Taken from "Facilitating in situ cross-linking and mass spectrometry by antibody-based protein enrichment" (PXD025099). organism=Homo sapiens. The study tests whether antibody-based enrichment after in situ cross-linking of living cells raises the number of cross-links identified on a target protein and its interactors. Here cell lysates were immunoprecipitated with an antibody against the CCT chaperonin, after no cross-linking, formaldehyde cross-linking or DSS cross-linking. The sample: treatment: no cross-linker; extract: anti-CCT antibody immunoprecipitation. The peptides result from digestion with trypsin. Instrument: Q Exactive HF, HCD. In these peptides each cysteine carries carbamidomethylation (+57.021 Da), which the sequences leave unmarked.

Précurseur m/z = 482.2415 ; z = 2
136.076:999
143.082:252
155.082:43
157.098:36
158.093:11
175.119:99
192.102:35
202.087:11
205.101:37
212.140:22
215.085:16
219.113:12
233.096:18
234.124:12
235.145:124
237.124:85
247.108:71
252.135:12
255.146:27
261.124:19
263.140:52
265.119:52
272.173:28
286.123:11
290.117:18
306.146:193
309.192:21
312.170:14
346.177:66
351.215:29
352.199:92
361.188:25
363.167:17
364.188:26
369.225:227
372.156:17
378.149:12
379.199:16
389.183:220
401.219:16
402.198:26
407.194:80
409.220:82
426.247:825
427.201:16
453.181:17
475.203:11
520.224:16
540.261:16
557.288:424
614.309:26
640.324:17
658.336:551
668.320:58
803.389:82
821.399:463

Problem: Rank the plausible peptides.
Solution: (carb)-VYTMGPPR
Conf.: good, 90%

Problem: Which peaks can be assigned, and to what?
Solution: 175.119 -> y1 | 272.173 -> y2 | 369.225 -> y3 | 426.247 -> y4 | 557.288 -> y5 | 658.336 -> y6 | 821.399 -> y7 | 143.082 -> b1 | 306.146 -> b2 | 407.194 -> b3 | 158.093 -> y1-NH3 | 255.146 -> y2-NH3 | 351.215 -> y3-H2O | 352.199 -> y3-NH3 | 409.220 -> y4-NH3 | 540.261 -> y5-NH3 | 640.324 -> y6-H2O | 803.389 -> y7-H2O | 402.198 -> y7-H2O++ | 389.183 -> b3-H2O | 520.224 -> b4-H2O | 379.199 -> a3 | 155.082 -> int GP | 205.101 -> int TM-CO | 215.085 -> int TM-H2O | 233.096 -> int TM | 237.124 -> int YT-CO | 247.108 -> int YT-H2O | 252.135 -> int GPP | 265.119 -> int YT | 286.123 -> int MGP | 290.117 -> int TMG | 453.181 -> int YTMG | 136.076 -> imm. Y

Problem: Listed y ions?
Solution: y1, y2, y3, y4, y5, y6 and y7.